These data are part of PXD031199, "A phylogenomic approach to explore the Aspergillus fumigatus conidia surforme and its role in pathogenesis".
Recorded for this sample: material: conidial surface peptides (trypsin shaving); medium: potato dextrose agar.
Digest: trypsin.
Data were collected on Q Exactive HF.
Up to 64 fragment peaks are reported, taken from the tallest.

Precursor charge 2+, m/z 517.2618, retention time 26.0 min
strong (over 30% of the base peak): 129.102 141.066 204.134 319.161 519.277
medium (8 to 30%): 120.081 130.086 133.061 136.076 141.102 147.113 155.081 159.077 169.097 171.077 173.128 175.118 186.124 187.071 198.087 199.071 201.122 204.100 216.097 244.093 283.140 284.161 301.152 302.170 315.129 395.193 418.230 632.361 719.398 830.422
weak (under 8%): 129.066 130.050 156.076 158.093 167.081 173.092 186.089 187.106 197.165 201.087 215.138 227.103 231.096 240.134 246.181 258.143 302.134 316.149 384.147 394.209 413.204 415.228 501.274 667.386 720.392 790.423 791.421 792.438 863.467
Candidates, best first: {"ADQSLTVDGK": "high"}
Calculated mass: 1032.5088 Da; Precursor error: +0.3 ppm; Intensity explained: 66%; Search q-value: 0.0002; Observed mass: 1032.509 Da; Residues whose order the peaks leave open: A1-D2
Fragment matches:
m/z 147.113: y1
m/z 204.134: y2
m/z 319.161: y3
m/z 418.230: y4
m/z 519.277: y5
m/z 632.361: y6
m/z 719.398: y7
m/z 187.071: b2
m/z 315.129: b3
m/z 129.102: y1-H2O
m/z 130.086: y1-NH3
m/z 186.124: y2-H2O
m/z 187.106: y2-NH3
m/z 301.152: y3-H2O
m/z 302.134: y3-NH3
m/z 830.422: y8-NH3
m/z 415.228: y8-H2O++
m/z 384.147: b4-H2O
m/z 159.077: a2
m/z 173.128: SL-CO internal
m/z 198.087: QS-H2O internal
m/z 201.122: SL internal
m/z 215.138: LT internal
m/z 216.097: QS internal
m/z 244.093: DQ internal
m/z 284.161: SLT-H2O internal
m/z 302.170: SLT internal
m/z 316.149: TVD internal